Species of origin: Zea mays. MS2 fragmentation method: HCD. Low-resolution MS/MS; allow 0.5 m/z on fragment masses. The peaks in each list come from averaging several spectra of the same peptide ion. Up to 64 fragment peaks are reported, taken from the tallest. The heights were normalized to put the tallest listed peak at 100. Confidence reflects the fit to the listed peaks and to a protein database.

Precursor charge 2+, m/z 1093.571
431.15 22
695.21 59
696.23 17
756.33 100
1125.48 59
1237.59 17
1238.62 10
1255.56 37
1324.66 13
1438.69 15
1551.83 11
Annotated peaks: 756.33 is y7, 1237.59 is y12, 1438.69 is y14, 1324.66 is y13, 1551.83 is y15, 1238.62 is y12 iso1
Assignment: TFVSSILNSLPGVDPNDPSVK
Match confidence: 90%
Modifications: none
Molecular formula: C97H156N24O33
Theoretical neutral mass: 2185.1267 Da
Intensity explained: 46%